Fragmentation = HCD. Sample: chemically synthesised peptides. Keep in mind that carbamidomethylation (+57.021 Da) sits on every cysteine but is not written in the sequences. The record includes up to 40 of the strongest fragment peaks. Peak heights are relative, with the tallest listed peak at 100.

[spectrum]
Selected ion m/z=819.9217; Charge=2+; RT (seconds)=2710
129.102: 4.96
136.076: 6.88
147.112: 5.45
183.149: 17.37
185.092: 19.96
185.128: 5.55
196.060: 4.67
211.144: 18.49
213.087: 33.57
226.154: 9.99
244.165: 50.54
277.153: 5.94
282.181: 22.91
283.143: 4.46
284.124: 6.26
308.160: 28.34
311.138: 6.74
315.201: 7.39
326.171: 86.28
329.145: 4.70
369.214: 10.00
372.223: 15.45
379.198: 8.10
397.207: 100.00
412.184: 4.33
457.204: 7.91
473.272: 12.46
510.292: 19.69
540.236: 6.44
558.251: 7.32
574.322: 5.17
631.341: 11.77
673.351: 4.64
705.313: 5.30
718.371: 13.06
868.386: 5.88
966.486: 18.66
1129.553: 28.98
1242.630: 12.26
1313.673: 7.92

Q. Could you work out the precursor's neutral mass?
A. 1637.829 Da, the result of (m/z minus 1.00728) times 2.

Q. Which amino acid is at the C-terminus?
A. Lysine, i.e. K.

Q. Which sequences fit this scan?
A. DPLAIYFTSGTTGAPK (prob. 0.99)

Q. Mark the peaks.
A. 129.102 y1-H2O+ | 136.076 imm(Y) | 147.112 y1+ | 183.149 internal-PL-CO | 185.092 a2+ | 185.128 internal-LA | 211.144 internal-PL | 213.087 b2+ | 226.154 y2-H2O+ | 244.165 y2+ | 277.153 internal-IY | 282.181 internal-PLA | 283.143 internal-YF-CO | 308.160 b3-H2O+ | 311.138 internal-YF | 315.201 y3+ | 326.171 b3+ | 369.214 a4+ | 372.223 y4+ | 379.198 b4-H2O+ | 397.207 b4+ | 412.184 internal-YFT | 473.272 y5+ | 510.292 b5+ | 574.322 y6+ | 631.341 y7+ | 673.351 b6+ | 718.371 y8+ | 966.486 y10+ | 1129.553 y11+ | 1242.630 y12+ | 1313.673 y13+

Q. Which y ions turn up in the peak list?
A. y1, y2, y3, y4, y5, y6, y7, y8, y10, y11, y12 and y13.

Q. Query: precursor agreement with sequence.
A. From the calculated m/z, 819.9223, an error of -0.8 ppm follows.

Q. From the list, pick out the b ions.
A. b2, b3, b4, b5 and b6.